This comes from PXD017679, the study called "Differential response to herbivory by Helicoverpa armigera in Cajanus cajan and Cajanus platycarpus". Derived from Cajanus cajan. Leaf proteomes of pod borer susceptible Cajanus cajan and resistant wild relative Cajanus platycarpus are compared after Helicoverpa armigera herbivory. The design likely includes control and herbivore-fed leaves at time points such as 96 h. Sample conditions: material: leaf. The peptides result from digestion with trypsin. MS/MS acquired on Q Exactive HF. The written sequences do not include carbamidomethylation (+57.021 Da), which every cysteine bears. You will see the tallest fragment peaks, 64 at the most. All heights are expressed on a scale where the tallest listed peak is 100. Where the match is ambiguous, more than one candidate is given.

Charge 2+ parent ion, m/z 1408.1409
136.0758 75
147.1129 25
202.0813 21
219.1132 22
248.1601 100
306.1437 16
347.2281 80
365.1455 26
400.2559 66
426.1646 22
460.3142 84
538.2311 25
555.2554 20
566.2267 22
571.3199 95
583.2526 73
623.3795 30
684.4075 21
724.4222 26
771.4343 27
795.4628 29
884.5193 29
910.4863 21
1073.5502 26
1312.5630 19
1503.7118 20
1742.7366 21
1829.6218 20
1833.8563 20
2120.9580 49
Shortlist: {"AFSNYLGDNKSDWEDYDATYLVTK": "99%"}
Formula: C127H179N29O44 | Backbone bonds with an ion: 14 of 23 | Protein: S-formylglutathione hydrolase (KK1_044876, A0A151QV31) | Location: 262-285 | Protein's organism: Cajanus cajan | Precursor neutral mass: 2814.267 Da
Assignments: 248.16 y2, 460.31 y4, 347.23 y3, 136.08 imm(Y), 583.25 b5, 623.38 y5, 795.46 y7, 365.15 internal SNY, 1073.55 y9, 724.42 y6, 147.11 y1, 219.11 b2, 566.23 b5-NH3, 910.49 y8, 202.08 internal SN, 1742.74 b15, 1503.71 y12, 1833.86 y15, 555.26 a5, 1312.56 b12, 306.14 b3